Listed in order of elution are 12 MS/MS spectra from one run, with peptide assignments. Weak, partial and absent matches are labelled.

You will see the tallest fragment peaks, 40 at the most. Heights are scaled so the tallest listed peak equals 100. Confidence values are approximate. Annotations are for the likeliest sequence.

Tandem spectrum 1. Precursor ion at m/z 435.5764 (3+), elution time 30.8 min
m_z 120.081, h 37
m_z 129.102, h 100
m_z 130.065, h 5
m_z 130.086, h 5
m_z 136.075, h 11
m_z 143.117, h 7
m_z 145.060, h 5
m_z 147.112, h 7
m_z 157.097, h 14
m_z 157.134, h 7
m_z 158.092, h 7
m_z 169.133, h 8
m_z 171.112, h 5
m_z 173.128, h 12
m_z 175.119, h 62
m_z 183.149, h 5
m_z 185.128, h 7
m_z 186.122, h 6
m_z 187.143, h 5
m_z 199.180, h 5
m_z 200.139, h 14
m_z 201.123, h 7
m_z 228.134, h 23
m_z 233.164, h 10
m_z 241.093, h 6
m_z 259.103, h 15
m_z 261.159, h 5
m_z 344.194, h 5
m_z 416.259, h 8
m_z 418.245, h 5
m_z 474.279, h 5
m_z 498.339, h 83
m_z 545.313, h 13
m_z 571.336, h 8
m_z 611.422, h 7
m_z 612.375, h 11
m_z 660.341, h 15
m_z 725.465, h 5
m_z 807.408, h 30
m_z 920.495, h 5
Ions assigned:
| m/z | ion |
|---|---|
| 129.102 | a2 |
| 175.119 | y1 |
| 120.081 | imm F |
| 807.408 | y7 |
| 228.134 | internal GGL |
| 660.341 | y6 |
| 157.097 | b2 |
| 545.313 | y5 |
| 233.164 | internal IF-CO |
| 158.092 | y1-NH3 |
| 143.117 | internal GL-CO |
| 186.122 | a3 |
| 171.112 | internal GL |
| 920.495 | y8 |
| 474.279 | y4 |
| 261.159 | internal IF |
Sequence: GVGGLIFDANGKR isolated at M+1
Est. probability: 99%

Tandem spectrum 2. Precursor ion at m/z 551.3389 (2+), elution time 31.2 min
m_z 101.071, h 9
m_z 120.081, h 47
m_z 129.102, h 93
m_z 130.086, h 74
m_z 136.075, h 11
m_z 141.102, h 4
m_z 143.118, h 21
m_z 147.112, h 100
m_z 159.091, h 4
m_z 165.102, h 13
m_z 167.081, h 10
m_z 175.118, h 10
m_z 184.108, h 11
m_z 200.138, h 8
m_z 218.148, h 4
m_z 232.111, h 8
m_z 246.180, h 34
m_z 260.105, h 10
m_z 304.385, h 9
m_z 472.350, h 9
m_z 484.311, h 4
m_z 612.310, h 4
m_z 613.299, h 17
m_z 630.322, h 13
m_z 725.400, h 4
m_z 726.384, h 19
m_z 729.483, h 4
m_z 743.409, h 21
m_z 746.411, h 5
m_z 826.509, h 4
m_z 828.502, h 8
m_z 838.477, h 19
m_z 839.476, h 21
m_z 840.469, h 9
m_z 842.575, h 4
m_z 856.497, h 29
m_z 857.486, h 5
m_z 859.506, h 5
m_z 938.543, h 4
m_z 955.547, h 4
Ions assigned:
| m/z | ion |
|---|---|
| 147.112 | y1 |
| 129.102 | y1-H2O |
| 130.086 | y1-NH3 |
| 246.180 | y2 |
| 856.497 | b7 |
| 743.409 | b6 |
| 839.476 | b7-NH3 |
| 726.384 | b6-NH3 |
| 838.477 | b7-H2O |
| 613.299 | b5-NH3 |
| 630.322 | b5 |
| 260.105 | b2 |
| 101.071 | a1 |
| 472.350 | y4 |
| 232.111 | a2 |
| 828.502 | a7 |
| 842.575 | y7 |
| 725.400 | b6-H2O |
| 612.310 | b5-H2O |
| 955.547 | b8 |
| 484.311 | internal IKD(+14.02)L |
| 938.543 | b8-NH3 |
| 729.483 | y6 |
Sequence: QMIKD(+14.02)LLVK
Est. probability: 55%
Lower-ranked matches: QMIK(+14.02)DLLVK [30%]

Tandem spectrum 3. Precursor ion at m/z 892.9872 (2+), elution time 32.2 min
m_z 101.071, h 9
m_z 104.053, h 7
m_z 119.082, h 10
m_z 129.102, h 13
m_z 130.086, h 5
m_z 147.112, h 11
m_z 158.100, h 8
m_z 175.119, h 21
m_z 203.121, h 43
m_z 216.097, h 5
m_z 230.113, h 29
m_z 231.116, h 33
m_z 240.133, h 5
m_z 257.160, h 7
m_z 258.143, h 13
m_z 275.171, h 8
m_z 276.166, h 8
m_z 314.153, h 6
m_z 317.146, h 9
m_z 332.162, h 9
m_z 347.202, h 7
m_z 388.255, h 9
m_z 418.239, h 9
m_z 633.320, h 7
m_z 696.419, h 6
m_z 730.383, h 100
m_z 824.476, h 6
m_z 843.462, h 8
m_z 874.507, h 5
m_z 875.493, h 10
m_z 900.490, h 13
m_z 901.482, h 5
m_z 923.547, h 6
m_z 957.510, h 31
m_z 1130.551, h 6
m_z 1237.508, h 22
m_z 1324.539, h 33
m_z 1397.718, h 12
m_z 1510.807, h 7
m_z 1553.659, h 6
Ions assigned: none made
Sequence: no peptide assigned

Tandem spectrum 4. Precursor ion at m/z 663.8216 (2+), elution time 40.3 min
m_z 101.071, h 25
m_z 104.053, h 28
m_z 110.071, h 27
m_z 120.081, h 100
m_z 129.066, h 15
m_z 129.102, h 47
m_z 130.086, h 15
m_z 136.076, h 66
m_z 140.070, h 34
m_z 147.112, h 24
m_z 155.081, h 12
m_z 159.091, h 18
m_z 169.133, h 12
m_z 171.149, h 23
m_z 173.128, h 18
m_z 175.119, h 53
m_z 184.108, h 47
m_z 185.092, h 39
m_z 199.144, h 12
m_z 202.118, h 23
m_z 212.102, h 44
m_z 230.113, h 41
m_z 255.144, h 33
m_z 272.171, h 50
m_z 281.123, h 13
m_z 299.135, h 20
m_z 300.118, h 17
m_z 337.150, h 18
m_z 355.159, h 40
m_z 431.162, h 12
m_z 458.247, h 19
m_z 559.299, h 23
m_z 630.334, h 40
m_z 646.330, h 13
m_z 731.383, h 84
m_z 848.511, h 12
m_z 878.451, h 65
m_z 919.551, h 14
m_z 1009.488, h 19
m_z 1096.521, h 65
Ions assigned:
| m/z | ion |
|---|---|
| 120.081 | imm F |
| 731.383 | y6 |
| 878.451 | y7 |
| 1096.521 | y9 |
| 175.119 | y1 |
| 272.171 | y2 |
| 212.102 | b2-H2O |
| 230.113 | b2 |
| 630.334 | y5 |
| 255.144 | y2-NH3 |
| 104.053 | imm M |
| 101.071 | a1 |
| 202.118 | a2 |
| 559.299 | y4 |
| 299.135 | b3-H2O |
| 458.247 | y3 |
| 1009.488 | y8 |
| 159.091 | imm W |
| 300.118 | b3-NH3 |
| 431.162 | b4-NH3 |
Sequence: QTSMFTATWPR isolated at M+1
Est. probability: 99%

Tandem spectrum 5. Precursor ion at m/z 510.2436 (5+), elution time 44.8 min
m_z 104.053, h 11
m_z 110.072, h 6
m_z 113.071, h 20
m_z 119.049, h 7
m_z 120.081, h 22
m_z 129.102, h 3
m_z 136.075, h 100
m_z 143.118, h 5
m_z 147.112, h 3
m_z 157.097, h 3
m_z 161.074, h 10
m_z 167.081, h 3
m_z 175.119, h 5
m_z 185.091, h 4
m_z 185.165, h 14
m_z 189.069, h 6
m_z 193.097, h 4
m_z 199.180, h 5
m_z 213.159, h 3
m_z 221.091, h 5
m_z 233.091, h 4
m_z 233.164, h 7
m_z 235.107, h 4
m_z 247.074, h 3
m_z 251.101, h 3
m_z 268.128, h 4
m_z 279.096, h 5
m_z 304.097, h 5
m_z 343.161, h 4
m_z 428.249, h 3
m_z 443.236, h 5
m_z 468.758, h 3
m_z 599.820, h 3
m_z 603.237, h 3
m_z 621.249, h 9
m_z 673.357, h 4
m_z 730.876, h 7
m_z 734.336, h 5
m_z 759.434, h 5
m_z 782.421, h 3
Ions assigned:
| m/z | ion |
|---|---|
| 136.075 | imm Y |
| 120.081 | imm F |
| 104.053 | imm M |
| 161.074 | internal GM-CO |
| 621.249 | b6 |
| 730.876 | y12++ |
| 110.072 | imm H |
| 189.069 | internal GM |
| 175.119 | y1 |
| 304.097 | internal GMD |
| 443.236 | y4 |
| 279.096 | b2 |
| 734.336 | b7 |
| 221.091 | internal YG |
| 185.091 | internal PS |
| 343.161 | internal PSTG |
| 673.357 | y11++ |
| 193.097 | internal YG-CO |
| 247.074 | internal MD |
| 157.097 | internal PS-CO |
| 251.101 | a2 |
| 468.758 | y8++ |
| 599.820 | y10++ |
| 782.421 | y7-NH3 |
| 167.081 | internal PS-H2O |
| 603.237 | b6-H2O |
Sequence: YDPSTGIYGMDFYVHLSRPGNR isolated at M+2
Est. probability: 90%

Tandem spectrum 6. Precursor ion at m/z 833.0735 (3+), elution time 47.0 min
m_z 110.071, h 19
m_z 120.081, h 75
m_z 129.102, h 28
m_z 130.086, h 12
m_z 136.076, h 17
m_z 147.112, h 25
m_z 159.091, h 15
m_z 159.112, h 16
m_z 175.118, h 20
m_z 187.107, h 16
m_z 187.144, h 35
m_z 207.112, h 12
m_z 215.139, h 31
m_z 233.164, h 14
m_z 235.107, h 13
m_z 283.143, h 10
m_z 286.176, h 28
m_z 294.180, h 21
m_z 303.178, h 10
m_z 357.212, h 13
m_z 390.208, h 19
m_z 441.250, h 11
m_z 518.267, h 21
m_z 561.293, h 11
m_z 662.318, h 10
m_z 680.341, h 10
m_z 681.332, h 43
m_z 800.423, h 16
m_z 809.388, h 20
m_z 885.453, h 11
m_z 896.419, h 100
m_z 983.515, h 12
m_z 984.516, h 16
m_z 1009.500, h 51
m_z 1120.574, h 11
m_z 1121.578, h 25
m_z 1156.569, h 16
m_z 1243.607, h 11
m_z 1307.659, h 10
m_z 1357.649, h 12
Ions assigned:
| m/z | ion |
|---|---|
| 120.081 | imm F |
| 1009.500 | y9 |
| 681.332 | y6 |
| 518.267 | y5 |
| 809.388 | y7 |
| 175.118 | y1 |
| 390.208 | y4 |
| 110.071 | imm H |
| 136.076 | imm Y |
| 1156.569 | y10 |
| 235.107 | internal SF |
| 1357.649 | y12 |
| 207.112 | internal SF-CO |
| 1243.607 | y11 |
| 303.178 | y3 |
| 662.318 | b12-H2O++ |
| 283.143 | b5++ |
Sequence: DPAKH(+15.99)DISFLNSFVTQYQSGAR
Est. probability: 40%
Lower-ranked matches: DP(+15.99)AKHDISFLNSFVTQYQSGAR [30%]

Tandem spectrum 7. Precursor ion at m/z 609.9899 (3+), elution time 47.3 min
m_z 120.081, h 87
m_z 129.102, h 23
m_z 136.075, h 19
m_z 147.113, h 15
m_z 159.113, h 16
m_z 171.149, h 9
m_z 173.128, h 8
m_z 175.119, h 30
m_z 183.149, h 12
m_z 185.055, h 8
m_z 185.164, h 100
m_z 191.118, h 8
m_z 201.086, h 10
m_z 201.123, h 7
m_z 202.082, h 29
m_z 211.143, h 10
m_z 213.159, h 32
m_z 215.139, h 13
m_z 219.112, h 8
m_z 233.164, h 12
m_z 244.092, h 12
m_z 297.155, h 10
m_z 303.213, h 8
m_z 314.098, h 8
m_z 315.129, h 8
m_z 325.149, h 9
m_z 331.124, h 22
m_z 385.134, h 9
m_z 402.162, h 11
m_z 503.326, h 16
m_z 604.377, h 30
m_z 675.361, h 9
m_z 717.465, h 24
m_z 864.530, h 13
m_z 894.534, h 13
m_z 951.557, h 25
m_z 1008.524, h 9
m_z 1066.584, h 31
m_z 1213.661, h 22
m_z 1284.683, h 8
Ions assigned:
| m/z | ion |
|---|---|
| 185.164 | a2 |
| 120.081 | imm F |
| 213.159 | b2 |
| 1066.584 | y9 |
| 175.119 | y1 |
| 604.377 | y5 |
| 951.557 | y8 |
| 717.465 | y6 |
| 1213.661 | y10 |
| 503.326 | y4 |
| 864.530 | y7 |
| 215.139 | internal LT |
| 201.086 | internal EA |
| 1284.683 | y11 |
| 191.118 | internal AF-CO |
| 173.128 | internal LS-CO |
| 303.213 | y2 |
| 219.112 | internal AF |
| 201.123 | internal LS |
Sequence: VLSN(+0.98)EAFDSFLTSIKR
Est. probability: 50%
Lower-ranked matches: VLSNEAFDSFLTSIKR isolated at M+1 [40%]

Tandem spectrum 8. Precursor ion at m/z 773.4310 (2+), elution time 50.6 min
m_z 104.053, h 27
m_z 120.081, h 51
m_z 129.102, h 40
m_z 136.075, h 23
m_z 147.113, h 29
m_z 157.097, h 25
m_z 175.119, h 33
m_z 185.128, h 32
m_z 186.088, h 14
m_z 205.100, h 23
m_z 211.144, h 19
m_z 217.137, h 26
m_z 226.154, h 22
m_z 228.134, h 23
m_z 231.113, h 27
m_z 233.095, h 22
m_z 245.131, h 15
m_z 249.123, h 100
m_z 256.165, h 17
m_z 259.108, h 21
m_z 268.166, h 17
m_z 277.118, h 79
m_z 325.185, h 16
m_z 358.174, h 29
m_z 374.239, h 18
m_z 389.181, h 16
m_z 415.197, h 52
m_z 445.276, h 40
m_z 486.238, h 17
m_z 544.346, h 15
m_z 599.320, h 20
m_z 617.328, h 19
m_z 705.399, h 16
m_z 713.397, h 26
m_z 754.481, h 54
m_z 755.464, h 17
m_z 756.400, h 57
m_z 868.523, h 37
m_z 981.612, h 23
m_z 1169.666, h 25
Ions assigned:
| m/z | ion |
|---|---|
| 249.123 | a2 |
| 277.118 | b2 |
| 754.481 | y7 |
| 415.197 | b4-H2O |
| 120.081 | imm F |
| 129.102 | y1-H2O |
| 445.276 | y4 |
| 868.523 | y8 |
| 358.174 | b3-H2O |
| 147.113 | y1 |
| 104.053 | imm M |
| 217.137 | internal MI-CO |
| 157.097 | internal VG |
| 1169.666 | y11 |
| 228.134 | internal IN |
| 981.612 | y9 |
| 259.108 | b2-H2O |
| 211.144 | internal PL |
| 374.239 | y3 |
| 325.185 | internal INP |
| 544.346 | y5 |
| 245.131 | internal MI |
| 186.088 | internal AN |
Sequence: EFVGMINPLVANLK isolated at M+1
Est. probability: 99%

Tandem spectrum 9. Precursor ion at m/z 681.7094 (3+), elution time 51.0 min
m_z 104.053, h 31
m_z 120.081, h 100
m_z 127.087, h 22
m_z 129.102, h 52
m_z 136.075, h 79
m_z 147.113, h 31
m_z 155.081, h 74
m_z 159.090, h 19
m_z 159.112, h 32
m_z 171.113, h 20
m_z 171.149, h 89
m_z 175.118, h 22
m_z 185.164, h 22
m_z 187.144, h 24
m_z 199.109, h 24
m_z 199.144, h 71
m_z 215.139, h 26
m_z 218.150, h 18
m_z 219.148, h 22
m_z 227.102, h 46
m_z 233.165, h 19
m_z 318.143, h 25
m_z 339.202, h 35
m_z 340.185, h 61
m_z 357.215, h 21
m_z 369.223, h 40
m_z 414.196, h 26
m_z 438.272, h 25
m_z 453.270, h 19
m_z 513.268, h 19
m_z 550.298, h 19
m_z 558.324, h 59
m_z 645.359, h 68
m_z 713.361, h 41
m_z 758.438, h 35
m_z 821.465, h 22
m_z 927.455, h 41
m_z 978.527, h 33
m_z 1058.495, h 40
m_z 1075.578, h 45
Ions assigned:
| m/z | ion |
|---|---|
| 120.081 | imm F |
| 136.075 | imm Y |
| 129.102 | y1-H2O |
| 713.361 | y6 |
| 927.455 | y8 |
| 1058.495 | y9 |
| 147.113 | y1 |
| 104.053 | imm M |
| 185.164 | a2 |
| 550.298 | y5 |
| 218.150 | y2 |
Sequence: VIASVPTSKVMDVYNAFAK isolated at M+3
Est. probability: 85%

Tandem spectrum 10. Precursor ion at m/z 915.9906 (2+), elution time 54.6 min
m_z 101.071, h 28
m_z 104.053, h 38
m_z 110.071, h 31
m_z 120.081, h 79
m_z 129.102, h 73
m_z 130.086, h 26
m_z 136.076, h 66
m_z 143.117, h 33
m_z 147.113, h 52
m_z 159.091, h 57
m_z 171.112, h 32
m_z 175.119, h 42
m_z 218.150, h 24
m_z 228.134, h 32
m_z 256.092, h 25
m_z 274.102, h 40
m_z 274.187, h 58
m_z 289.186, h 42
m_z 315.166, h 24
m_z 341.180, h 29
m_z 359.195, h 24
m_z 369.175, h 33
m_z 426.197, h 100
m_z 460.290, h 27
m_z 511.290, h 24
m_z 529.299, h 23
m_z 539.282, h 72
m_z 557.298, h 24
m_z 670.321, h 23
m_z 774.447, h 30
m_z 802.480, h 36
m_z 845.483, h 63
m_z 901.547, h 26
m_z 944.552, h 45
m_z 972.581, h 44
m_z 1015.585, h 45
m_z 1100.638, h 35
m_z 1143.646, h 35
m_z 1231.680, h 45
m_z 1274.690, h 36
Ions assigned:
| m/z | ion |
|---|---|
| 426.197 | b5-H2O |
| 129.102 | y1-H2O |
| 539.282 | b6-H2O |
| 845.483 | y8 |
| 147.113 | y1 |
| 944.552 | y9 |
| 1015.585 | y10 |
| 289.186 | y3 |
| 274.102 | b3 |
| 104.053 | imm M |
| 1274.690 | y12 |
| 1143.646 | y11 |
| 369.175 | b4-H2O |
| 143.117 | internal GL-CO |
| 228.134 | internal GLG |
| 171.112 | internal GL |
| 774.447 | y7 |
| 101.071 | imm Q |
| 460.290 | y4 |
| 130.086 | y1-NH3 |
| 256.092 | b3-H2O |
| 218.150 | y2 |
| 315.166 | internal NSL |
| 557.298 | b6 |
| 670.321 | b7-H2O |
| 529.299 | a6 |
Sequence: ESGLGLMQAVANSLK(+43.01)AAK
Est. probability: 90%

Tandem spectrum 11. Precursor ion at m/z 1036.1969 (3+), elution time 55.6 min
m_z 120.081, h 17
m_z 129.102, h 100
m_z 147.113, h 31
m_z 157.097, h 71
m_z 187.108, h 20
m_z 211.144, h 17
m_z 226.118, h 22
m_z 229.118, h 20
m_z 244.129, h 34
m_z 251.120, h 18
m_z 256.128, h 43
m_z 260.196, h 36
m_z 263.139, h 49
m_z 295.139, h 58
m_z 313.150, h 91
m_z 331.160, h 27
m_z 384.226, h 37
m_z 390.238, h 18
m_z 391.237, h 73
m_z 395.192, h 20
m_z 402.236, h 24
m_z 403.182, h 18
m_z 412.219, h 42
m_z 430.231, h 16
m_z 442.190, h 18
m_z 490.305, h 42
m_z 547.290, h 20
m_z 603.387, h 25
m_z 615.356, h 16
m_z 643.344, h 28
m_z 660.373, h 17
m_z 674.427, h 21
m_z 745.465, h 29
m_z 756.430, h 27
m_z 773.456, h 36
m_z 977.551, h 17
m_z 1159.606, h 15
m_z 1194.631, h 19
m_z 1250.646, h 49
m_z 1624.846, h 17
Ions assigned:
| m/z | ion |
|---|---|
| 129.102 | a2 |
| 313.150 | b4-H2O |
| 391.237 | y3 |
| 157.097 | b2 |
| 1250.646 | y12 |
| 412.219 | b5-H2O |
| 490.305 | y4 |
| 260.196 | y2 |
| 244.129 | b3 |
| 147.113 | y1 |
| 745.465 | y7 |
| 331.160 | b4 |
| 603.387 | y5 |
| 402.236 | a5 |
| 226.118 | b3-H2O |
| 674.427 | y6 |
| 187.108 | internal VS |
| 229.118 | internal VE |
| 1194.631 | y24++ |
| 403.182 | internal SSVE |
| 977.551 | y9 |
| 120.081 | imm F |
| 1624.846 | y15 |
| 430.231 | b5 |
Sequence: GVSSVESAATGGGAHLVNFLGTDTMAALVMLK isolated at M+2
Est. probability: 90%

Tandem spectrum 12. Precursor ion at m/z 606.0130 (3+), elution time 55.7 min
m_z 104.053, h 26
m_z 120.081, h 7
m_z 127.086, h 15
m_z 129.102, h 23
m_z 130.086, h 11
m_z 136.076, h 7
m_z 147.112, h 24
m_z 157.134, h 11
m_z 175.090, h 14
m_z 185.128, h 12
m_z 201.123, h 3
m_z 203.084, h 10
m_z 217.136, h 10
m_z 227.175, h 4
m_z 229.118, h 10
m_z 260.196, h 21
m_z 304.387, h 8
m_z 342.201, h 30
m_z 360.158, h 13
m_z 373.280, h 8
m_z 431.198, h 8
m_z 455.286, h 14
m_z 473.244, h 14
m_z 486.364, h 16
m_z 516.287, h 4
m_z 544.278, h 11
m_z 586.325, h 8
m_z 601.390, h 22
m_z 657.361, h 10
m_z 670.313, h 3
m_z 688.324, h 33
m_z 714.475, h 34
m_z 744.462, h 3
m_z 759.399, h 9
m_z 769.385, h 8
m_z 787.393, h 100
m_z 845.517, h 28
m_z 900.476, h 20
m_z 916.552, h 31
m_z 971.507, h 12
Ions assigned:
| m/z | ion |
|---|---|
| 787.393 | b8 |
| 714.475 | y6 |
| 688.324 | b7 |
| 916.552 | y8 |
| 342.201 | internal IDL |
| 845.517 | y7 |
| 104.053 | imm M |
| 147.112 | y1 |
| 129.102 | y1-H2O |
| 601.390 | y5 |
| 260.196 | y2 |
| 900.476 | b9 |
| 486.364 | y4 |
| 455.286 | internal IDLL |
| 175.090 | internal AM-CO |
| 473.244 | internal MIDL |
| 360.158 | internal MID |
| 185.128 | internal IA |
| 971.507 | b10 |
| 130.086 | y1-NH3 |
| 157.134 | internal IA-CO |
| 229.118 | internal ID |
| 203.084 | internal AM |
| 759.399 | a8 |
| 373.280 | y3 |
| 769.385 | b8-H2O |
| 431.198 | internal AMID |
| 227.175 | internal LL |
| 201.123 | internal ID-CO |
| 670.313 | b7-H2O |
Sequence: KGQESTGVIAMIDLLIK
Est. probability: 99%

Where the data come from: The sample was sourced from Prorocentrum donghaiense. Metaproteomic comparison of field-collected cells of the bloom-forming marine dinoflagellate Prorocentrum donghaiense at non-bloom, mid-bloom and late-bloom stages, asking how high biomass growth is sustained under low CO2 and inorganic nutrients. The deposited runs appear to be high-pH fractions of peptide samples. The sample: material: cells (field phytoplankton); setting: coastal sea, dinoflagellate bloom area; extract: tryptic peptides, high-pH reversed-phase fraction. Digestion protease: trypsin. Peptides were fragmented with HCD and the spectra were recorded on Q Exactive HF.